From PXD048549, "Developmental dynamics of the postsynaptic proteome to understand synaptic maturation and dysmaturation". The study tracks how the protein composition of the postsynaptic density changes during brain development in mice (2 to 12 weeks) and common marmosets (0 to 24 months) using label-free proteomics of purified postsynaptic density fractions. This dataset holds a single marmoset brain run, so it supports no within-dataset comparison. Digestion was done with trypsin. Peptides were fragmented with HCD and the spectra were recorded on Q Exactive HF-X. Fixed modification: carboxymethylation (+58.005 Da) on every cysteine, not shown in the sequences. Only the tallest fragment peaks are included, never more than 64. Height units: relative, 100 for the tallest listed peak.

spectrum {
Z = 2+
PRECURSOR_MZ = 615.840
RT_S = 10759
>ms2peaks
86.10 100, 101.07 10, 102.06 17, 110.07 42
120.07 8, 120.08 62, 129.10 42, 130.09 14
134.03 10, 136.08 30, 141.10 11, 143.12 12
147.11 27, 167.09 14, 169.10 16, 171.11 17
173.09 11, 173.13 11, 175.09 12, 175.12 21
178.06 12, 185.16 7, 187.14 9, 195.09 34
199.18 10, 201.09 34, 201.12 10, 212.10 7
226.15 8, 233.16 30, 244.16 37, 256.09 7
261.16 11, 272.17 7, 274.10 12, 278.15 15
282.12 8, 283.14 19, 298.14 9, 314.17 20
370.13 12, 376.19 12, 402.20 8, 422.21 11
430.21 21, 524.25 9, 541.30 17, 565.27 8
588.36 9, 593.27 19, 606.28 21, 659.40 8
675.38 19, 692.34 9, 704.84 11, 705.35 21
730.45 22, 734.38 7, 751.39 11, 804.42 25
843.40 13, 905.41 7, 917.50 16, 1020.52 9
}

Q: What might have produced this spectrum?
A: AELLESSVINR
Confidence: good

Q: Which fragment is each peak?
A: y_1 = 175.12; y_6 = 675.38; y_7 = 804.42; y_8 = 917.50; b_2 = 201.09; b_3 = 314.17; a_2 = 173.09; L/I immonium = 86.10; E immonium = 102.06

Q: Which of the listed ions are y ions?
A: y1, y6, y7 and y8.

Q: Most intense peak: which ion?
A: The annotation at m/z 86.10 is L/I immonium, which stands for the immonium ion of leucine or isoleucine.